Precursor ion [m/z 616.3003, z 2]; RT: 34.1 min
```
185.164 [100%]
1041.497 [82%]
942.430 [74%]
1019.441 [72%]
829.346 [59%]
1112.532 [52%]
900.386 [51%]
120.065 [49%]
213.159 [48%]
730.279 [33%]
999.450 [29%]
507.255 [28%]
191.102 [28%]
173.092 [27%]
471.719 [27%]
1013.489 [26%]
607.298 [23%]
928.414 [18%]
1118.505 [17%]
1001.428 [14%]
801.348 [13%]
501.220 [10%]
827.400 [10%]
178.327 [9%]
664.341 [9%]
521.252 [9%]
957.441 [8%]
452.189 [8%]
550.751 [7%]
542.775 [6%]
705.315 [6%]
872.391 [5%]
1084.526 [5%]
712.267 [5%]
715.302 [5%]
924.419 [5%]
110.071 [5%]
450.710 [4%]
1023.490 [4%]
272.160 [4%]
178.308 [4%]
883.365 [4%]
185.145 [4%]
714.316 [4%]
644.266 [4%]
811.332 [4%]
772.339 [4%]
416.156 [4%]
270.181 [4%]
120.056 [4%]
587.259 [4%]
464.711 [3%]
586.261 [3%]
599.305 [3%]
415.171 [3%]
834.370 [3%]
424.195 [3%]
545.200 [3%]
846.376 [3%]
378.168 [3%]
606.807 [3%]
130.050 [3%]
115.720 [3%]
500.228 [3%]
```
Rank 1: IVGQEHYDVAT
ID confidence: 99%
PTMs: none
Monoisotopic mass: 1230.5881 Da
Error: -1.6 ppm
Share of listed intensity explained: 66%
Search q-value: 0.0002
Precursor neutral mass: 1230.586 Da
Specificity: one end was not made by the enzyme
Stretches of unproven order: none
Interpreted peaks: 110.07 Imm-H; 120.07 y_1; 173.09 y_2-H2O; 185.16 a_2; 191.10 y_2; 213.16 b_2; 270.18 b_3; 272.16 y_3-H2O; 378.17 int YDV; 416.16 int HYD; 452.19 int GQEH; 471.72 b_8++; 501.22 y_9-H2O++; 521.25 b_9++; 545.20 int EHYD; 550.75 y_10-H2O++; 607.30 p-H2O++; 664.34 b_6; 705.32 y_6; 827.40 b_7; 834.37 y_7; 924.42 b_8-H2O; 942.43 b_8; 1001.43 y_9-H2O; 1019.44 y_9; 1023.49 b_9-H2O; 1041.50 b_9; 1112.53 b_10; 1118.51 y_10

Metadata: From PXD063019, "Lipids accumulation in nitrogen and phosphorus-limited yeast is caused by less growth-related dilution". Species listed for the study: Yarrowia lipolytica and Rhodotorula toruloides. The sample: strain: IFO0880; material: cells; method: label-free data-dependent acquisition, Orbitrap Fusion Lumos. The protease here was trypsin. The data were collected using HCD fragmentation.